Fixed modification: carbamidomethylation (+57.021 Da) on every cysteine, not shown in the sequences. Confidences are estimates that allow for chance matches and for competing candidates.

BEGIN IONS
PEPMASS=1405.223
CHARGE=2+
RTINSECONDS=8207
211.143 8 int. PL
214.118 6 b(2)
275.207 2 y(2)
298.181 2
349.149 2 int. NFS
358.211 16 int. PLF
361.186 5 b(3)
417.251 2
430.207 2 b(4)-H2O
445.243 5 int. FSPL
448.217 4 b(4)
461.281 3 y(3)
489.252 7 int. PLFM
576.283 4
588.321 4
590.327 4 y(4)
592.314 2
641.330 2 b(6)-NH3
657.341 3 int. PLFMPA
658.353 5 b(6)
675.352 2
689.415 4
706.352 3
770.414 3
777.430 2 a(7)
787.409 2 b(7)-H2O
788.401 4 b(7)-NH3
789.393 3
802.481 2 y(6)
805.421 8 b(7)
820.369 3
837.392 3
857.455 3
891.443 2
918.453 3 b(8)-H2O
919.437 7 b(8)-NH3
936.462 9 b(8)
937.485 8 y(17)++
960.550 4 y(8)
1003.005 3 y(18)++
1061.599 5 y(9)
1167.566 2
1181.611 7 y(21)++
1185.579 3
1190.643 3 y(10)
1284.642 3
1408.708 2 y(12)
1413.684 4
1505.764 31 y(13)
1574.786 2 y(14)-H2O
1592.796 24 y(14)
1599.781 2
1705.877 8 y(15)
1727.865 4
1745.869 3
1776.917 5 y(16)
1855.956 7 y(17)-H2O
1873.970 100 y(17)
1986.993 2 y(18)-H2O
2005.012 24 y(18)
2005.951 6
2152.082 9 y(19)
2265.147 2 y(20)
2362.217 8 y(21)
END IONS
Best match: VNFSPLFMPALSPSMETGTIVEWKK, probability 0.99
Modifications: none
Theoretical neutral mass: 2808.4230 Da
Explained intensity: 84%
Bond coverage: 19 of 24
Order taken from the database: V1-N2, S14-M15, G18-T19, I20-V21

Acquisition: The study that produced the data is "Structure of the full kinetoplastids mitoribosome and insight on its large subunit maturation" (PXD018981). The study's record names Leishmania tarentolae and Trypanosoma cruzi cruzi. Cleavage enzyme: trypsin. Data were collected on Q Exactive.